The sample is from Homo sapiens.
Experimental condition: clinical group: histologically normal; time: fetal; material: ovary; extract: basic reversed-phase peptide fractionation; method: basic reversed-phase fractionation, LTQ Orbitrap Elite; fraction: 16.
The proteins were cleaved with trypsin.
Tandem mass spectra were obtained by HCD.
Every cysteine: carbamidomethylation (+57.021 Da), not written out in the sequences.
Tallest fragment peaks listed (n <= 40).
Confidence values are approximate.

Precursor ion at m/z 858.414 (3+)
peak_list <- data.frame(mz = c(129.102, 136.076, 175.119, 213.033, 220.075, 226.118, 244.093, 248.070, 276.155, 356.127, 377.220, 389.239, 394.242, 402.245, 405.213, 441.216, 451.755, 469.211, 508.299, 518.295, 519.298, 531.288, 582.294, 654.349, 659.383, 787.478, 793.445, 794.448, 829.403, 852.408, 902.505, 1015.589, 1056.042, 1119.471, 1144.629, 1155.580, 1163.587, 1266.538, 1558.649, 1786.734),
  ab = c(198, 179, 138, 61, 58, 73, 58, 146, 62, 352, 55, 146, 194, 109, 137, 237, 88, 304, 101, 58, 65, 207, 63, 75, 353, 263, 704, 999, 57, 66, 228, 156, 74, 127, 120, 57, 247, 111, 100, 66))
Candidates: {"SCSQEERIEFYELDKKENIR": 0.99}
Modified residues: only the fixed ones
Formula: C109H173N31O39S
Matched intensity: 47%
Bonds covered: 13 of 19
Protein: Phosphomannomutase 2 (PMM2, O15305)
Position in protein: 135-154
Species: Homo sapiens
Precursor neutral mass: 2572.220 Da
Labelled peaks:
  136.08 Imm-Y
  175.12 y1
  220.08 a2
  244.09 EN internal
  248.07 b2
  394.24 y6 2+
  402.25 y3
  451.76 y7 2+
  508.30 y8 2+
  531.29 y4
  654.35 y10 2+
  659.38 y5
  787.48 y6
  829.40 y19 3+
  852.41 p-H2O 3+
  902.51 y7
  1015.59 y8
  1056.04 y16 2+
  1119.47 b9
  1144.63 y9
  1163.59 y18 2+
  1266.54 b10
  1558.65 b12